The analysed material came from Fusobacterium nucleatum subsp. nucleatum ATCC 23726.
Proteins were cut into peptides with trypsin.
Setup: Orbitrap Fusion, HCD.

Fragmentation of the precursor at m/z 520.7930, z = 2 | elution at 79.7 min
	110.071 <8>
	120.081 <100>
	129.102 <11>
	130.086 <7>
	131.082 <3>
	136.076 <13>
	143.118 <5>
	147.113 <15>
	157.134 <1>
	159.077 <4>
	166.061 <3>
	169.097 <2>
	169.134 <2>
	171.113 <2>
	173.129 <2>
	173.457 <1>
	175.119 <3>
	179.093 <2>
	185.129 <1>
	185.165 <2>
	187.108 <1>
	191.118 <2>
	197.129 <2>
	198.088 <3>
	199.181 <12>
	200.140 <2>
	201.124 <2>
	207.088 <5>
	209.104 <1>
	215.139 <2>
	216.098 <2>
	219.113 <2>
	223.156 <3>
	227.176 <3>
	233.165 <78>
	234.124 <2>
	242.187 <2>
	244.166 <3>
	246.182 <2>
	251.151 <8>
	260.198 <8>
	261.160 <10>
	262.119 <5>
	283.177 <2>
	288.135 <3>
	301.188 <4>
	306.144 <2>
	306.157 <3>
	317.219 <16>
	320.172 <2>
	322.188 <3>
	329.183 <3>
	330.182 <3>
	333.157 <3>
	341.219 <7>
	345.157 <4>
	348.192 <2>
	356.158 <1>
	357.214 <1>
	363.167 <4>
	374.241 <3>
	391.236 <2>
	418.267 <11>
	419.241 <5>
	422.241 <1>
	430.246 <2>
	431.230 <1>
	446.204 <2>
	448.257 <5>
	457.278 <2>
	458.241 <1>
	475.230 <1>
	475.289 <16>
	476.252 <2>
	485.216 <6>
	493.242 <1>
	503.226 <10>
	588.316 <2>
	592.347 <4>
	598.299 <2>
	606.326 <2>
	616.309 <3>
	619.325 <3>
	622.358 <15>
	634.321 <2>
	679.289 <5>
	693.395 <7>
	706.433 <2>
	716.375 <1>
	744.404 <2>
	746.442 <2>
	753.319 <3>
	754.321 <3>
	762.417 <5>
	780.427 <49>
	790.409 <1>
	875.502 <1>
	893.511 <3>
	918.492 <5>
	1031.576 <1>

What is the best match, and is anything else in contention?
FISAFGTGIK (99%)

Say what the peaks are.
120.08 = F immonium, 129.10 = y1-H2O, 130.09 = y1-NH3, 131.08 = SA-CO internal, 143.12 = GI-CO internal, 147.11 = y1, 159.08 = SA internal, 171.11 = GI internal, 173.13 = IS-CO internal, 191.12 = AF-CO internal, 198.09 = GTG-H2O internal, 201.12 = IS internal, 216.10 = GTG internal, 219.11 = AF internal, 233.17 = a2, 242.19 = y2-H2O, 260.20 = y2, 261.16 = b2, 288.14 = SAF-H2O internal, 306.14 = SAF internal, 317.22 = y3, 329.18 = GTGI internal, 330.18 = b3-H2O, 348.19 = b3, 363.17 = SAFG internal, 418.27 = y4, 457.28 = y5-H2O, 475.29 = y5, 622.36 = y6, 693.40 = y7, 762.42 = y8-H2O, 780.43 = y8, 875.50 = y9-H2O, 893.51 = y9
Further peaks fit a co-eluting peptide: IHANSDDVIAFNLK [z=3] - 251.15 = b2, 322.19 = b3, 374.24 = y3, 592.35 = y5, 753.32 = b7